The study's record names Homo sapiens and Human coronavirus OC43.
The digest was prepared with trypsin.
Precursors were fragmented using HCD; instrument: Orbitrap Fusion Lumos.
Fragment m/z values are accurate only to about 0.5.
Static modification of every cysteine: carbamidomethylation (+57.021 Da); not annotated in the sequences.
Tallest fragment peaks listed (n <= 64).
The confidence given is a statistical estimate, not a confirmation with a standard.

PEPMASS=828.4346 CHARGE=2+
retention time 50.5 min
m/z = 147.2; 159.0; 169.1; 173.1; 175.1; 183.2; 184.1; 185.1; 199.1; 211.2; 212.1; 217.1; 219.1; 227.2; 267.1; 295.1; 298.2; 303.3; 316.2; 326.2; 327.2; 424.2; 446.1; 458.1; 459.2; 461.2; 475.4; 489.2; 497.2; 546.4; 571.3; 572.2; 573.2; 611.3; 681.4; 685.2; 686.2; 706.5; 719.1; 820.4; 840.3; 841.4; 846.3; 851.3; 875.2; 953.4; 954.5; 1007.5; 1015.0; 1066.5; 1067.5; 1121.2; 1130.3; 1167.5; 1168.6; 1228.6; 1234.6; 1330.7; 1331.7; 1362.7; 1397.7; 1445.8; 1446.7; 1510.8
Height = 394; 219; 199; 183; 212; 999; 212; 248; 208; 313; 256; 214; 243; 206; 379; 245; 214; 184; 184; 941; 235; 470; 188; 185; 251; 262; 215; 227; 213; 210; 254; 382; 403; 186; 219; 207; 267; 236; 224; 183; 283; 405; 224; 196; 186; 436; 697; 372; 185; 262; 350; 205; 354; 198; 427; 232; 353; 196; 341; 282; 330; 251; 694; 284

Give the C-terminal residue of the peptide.
It is lysine (K).

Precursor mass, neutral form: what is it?
Applying (m/z − 1.00728) × 2 yields 1654.855 Da.

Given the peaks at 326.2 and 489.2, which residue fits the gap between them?
Subtraction gives 163.0, which matches the residue mass of tyrosine (Y) (163.1).

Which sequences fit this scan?
1. PIDYTILDDIGHGVK | high

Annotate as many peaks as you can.
ion	m/z
a2	183.2
b3	326.2
y9	953.4
y1	147.2
b5-H2O	572.2
b2	211.2
y8	840.3
y10	1066.5
a4	461.2
y13	1445.8
b4	489.2
a3	298.2
y5	497.2
b6-H2O	685.2
y11	1167.5
y12	1330.7
y3	303.3

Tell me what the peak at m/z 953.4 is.
The signal at m/z 953.4 is annotated y9: the last 9 residues (LDDIGHGVK), charge 1+.